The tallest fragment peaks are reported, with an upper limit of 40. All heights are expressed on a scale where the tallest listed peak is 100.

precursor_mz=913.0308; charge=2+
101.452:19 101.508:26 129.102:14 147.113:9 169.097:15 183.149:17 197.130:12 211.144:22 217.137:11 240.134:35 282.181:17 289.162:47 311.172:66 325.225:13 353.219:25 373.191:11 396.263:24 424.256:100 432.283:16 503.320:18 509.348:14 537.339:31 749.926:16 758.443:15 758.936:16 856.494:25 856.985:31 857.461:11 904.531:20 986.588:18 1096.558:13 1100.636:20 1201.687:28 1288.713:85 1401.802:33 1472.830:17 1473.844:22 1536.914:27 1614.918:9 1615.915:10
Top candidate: IPAAAISTNGAELLATALK, probability 99%
PTMs: none
Calculated monoisotopic mass: 1824.0357 Da
Precursor mass error: +6.2 ppm
Bond coverage: 13 of 18
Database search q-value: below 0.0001
Taxon: Cellulophaga lytica
Annotated peaks: 147.113 = y1; 432.283 = y4; 503.320 = y5; 986.588 = y10; 1100.636 = y11; 1201.687 = y12; 1288.713 = y13; 1401.802 = y14; 1472.830 = y15; 1614.918 = y17; 856.494 = y18^2+; 211.144 = b2; 282.181 = b3; 353.219 = b4; 424.256 = b5; 537.339 = b6; 1096.558 = b12; 129.102 = y1-H2O; 183.149 = a2; 325.225 = a4; 396.263 = a5; 509.348 = a6; 169.097 = int. PA; 240.134 = int. PAA; 311.172 = int. PAAA; 1473.844 = y15 M+1; 1615.915 = y17 M+1

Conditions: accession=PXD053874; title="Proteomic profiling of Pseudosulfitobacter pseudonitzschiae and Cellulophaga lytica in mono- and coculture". Organisms in this study: Cellulophaga lytica and Pseudosulfitobacter pseudonitzschiae. Experimental condition: material: cells from agar colonies; medium: RMAR agar (1.2% agar). The enzyme used for digestion was trypsin. The mass spectrometer used was Orbitrap Exploris 480, with HCD as the fragmentation method.